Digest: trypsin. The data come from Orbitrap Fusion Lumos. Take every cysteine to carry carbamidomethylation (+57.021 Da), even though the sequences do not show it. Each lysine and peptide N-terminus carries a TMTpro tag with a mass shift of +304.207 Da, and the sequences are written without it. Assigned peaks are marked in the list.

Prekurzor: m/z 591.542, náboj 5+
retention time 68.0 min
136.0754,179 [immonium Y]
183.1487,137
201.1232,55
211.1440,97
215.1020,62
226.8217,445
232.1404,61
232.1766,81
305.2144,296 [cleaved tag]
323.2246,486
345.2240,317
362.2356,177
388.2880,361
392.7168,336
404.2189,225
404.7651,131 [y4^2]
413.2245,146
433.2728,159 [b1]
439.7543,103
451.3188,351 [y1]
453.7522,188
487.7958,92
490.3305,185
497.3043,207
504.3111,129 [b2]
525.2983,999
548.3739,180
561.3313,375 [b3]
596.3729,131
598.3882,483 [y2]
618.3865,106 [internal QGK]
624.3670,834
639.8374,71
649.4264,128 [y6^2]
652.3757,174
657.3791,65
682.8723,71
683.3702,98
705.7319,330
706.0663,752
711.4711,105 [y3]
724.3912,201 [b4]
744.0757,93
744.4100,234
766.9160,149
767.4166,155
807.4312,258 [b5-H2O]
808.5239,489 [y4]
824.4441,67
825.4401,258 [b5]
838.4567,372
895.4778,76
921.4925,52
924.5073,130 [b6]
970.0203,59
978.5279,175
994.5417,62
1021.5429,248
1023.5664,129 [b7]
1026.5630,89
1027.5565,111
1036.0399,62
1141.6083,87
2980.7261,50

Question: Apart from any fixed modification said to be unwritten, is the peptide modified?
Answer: No.

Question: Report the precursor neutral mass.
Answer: 2952.674 Da, which is the difference m/z − 1.00728 multiplied by 5.

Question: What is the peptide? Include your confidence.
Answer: QAGYTVVTTSSEQGKPLFK
Posterior probability: 0.99
Competing matches: none in contention

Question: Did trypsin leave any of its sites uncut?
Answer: Zero.

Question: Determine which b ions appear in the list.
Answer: b1, b2, b3, b4, b5, b6 and b7.

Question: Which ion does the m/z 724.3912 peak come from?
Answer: You are looking at b4 at m/z 724.3912, which corresponds to the first 4 residues (QAGY), charge 1+.

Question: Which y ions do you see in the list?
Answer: y1, y2, y3, y4 and y6.